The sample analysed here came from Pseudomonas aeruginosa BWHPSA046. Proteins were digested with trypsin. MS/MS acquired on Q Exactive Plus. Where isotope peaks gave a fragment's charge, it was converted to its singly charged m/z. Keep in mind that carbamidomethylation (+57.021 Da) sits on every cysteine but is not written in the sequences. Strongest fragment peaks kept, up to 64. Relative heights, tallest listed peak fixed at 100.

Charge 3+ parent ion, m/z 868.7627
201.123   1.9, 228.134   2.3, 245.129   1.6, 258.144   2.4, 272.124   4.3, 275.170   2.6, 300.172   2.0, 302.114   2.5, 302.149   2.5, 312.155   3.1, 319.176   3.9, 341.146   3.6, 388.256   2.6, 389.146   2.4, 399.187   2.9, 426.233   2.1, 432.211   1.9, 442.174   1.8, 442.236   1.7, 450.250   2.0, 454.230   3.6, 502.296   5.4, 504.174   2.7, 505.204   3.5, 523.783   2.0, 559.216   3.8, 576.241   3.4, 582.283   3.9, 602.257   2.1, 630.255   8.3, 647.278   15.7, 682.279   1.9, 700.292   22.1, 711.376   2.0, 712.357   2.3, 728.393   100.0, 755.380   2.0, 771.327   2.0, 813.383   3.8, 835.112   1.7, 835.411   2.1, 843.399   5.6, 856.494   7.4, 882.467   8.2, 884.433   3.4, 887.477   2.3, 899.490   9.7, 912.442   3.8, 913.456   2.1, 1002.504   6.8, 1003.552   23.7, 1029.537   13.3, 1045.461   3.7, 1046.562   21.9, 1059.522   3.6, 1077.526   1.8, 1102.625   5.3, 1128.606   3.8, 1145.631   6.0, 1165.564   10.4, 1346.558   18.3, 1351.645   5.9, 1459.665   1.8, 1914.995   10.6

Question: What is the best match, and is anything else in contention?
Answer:
#1 AAFGDNAPVDSWDLVFK(+43.01)PENIQK (90%)

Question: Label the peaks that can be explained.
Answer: [(275.170, "y(2) +QK"), (388.256, "y(3) +I"), (502.296, "y(4) +N"), (728.393, "y(6) +PE"), (899.490, "y(7) +K(+43.01)"), (450.250, "y(7)^2"), (1046.562, "y(8) +F"), (523.783, "y(8)^2"), (1145.631, "y(9) +V"), (576.241, "b(6)"), (647.278, "b(7) +A"), (843.399, "b(9) +PV"), (1045.461, "b(11) +DS"), (1346.558, "b(13) +WD"), (1459.665, "b(14) +L"), (1165.564, "b(21)^2"), (258.144, "y(2)-17"), (711.376, "y(6)-17"), (882.467, "y(7)-17"), (1029.537, "y(8)-17"), (1128.606, "y(9)-17"), (559.216, "b(6)-17"), (630.255, "b(7)-17"), (228.134, "NI internal"), (302.114, "WD internal"), (312.155, "PVD internal"), (319.176, "FK(+43.01) internal"), (341.146, "PEN internal"), (389.146, "DSW internal"), (399.187, "PVDS internal"), (454.230, "PENI internal"), (504.174, "DSWD internal"), (700.292, "PVDSWD internal")]